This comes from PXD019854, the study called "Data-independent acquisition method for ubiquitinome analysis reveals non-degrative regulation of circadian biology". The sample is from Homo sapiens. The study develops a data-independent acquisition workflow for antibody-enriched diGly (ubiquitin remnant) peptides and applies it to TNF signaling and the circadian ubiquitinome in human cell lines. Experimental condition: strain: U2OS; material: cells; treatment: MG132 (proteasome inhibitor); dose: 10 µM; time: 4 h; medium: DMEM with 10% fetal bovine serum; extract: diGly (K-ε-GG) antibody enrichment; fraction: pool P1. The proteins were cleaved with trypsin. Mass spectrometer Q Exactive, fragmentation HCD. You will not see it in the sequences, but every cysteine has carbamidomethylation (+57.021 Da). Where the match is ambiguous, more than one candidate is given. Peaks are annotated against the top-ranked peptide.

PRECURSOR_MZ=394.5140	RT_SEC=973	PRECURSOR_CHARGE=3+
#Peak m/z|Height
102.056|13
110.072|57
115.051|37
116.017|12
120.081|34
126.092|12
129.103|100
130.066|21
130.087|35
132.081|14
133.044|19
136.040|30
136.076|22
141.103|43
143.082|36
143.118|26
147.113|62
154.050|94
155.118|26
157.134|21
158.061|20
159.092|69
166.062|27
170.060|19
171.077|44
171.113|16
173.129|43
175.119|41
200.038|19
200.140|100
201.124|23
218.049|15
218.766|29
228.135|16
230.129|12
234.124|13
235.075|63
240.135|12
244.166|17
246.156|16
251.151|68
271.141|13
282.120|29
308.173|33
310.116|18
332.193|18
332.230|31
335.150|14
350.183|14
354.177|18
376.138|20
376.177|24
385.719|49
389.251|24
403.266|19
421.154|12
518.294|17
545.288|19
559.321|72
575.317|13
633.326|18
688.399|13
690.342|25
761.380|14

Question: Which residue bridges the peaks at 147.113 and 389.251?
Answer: Peak-to-peak difference 242.138; matches lysine (K) with a diglycine remnant of ubiquitin, residue mass 242.138.

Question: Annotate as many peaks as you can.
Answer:
| m/z | ion |
|---|---|
| 147.113 | y1+ +K |
| 389.251 | y2+ +K[+114.0429] |
| 575.317 | y4+ +DA |
| 690.342 | y5+ +D |
| 761.380 | y6+ +A |
| 235.075 | b2+ +SM[+15.9949] |
| 421.154 | b3+ +W |
| 129.103 | y1-H2O+ |
| 130.087 | y1-NH3+ |
| 171.077 | b2-CH4SO+ |
| 159.092 | Imm-W |

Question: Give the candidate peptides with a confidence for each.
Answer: SM[+15.9949]WADDAK[+114.0429]K
Confidence in the match: 0.99

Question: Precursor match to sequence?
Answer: Error in ppm: +1.6 (calculated m/z 394.5134).

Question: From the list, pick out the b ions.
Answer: b2 and b3.